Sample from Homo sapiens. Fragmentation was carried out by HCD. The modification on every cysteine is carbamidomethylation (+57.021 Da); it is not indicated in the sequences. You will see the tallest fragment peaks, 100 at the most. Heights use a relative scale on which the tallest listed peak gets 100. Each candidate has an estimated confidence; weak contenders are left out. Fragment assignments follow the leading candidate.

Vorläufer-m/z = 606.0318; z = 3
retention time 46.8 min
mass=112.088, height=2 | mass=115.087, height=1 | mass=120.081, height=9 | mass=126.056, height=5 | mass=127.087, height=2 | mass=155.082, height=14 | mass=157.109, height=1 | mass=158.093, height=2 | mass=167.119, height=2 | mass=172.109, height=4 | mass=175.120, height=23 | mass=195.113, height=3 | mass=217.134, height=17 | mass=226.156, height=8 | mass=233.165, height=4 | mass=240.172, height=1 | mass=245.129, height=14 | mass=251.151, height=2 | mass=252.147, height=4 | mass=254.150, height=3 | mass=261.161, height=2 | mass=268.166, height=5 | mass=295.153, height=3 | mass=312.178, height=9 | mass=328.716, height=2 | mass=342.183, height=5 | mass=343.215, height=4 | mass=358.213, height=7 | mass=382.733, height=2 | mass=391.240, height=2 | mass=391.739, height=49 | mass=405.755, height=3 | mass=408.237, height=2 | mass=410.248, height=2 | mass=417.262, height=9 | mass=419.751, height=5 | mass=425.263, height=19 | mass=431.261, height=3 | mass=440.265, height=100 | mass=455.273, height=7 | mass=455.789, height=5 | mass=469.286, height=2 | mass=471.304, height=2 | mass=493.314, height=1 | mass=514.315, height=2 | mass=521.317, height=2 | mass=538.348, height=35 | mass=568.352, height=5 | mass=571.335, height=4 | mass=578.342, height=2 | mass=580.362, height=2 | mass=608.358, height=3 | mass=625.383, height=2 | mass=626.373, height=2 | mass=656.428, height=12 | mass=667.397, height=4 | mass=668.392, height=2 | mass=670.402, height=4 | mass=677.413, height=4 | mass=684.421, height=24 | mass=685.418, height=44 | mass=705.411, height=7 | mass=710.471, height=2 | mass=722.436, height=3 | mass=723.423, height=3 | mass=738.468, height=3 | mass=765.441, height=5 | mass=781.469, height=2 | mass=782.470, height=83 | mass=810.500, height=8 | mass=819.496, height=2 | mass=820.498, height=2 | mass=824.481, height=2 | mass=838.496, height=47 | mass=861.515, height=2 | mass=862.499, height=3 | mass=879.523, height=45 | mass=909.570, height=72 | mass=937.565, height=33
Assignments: 175.120 y1 +R, 312.178 y2 +H, 425.263 y3 +L, 538.348 y4 +L, 685.418 y5 +F, 343.215 y5²⁺, 782.470 y6 +P, 391.739 y6²⁺, 879.523 y7 +P, 440.265 y7²⁺, 261.161 b2 +FL, 417.262 b3 +R, 514.315 b4 +P, 571.335 b5 +G, 684.421 b6 +L, 781.469 b7 +P, 391.240 b7²⁺, 838.496 b8 +G, 419.751 b8²⁺, 937.565 b9 +V, 469.286 b9²⁺, 157.109 y1-H2O, 158.093 y1-NH3, 295.153 y2-NH3, 408.237 y3-NH3, 521.317 y4-NH3, 668.392 y5-NH3, 765.441 y6-NH3, 862.499 y7-NH3, 667.397 b6-NH3, 233.165 a2, 656.428 a6, 810.500 a8, 909.570 a9, 127.087 internal PG-CO, 155.082 internal PG, 167.119 internal PP-CO, 195.113 internal PP, 217.134 internal PF-CO, 245.129 internal PF, 251.151 internal LH, 254.150 internal PGV, 268.166 internal PGL, 342.183 internal PPF, 358.213 internal PFL, 568.352 internal PPFLL, 608.358 internal PFLLH, 705.411 internal PPFLLH, 112.088 immonium R-NH3, 120.081 immonium F
Matches:
1) FLRPGLPGVPPFLLHR - very high
Mods: none | Molecular formula: C89H138N24O17 | Cleavages seen: 14 of 15 | Order not fixed by the main ion series: F1-L2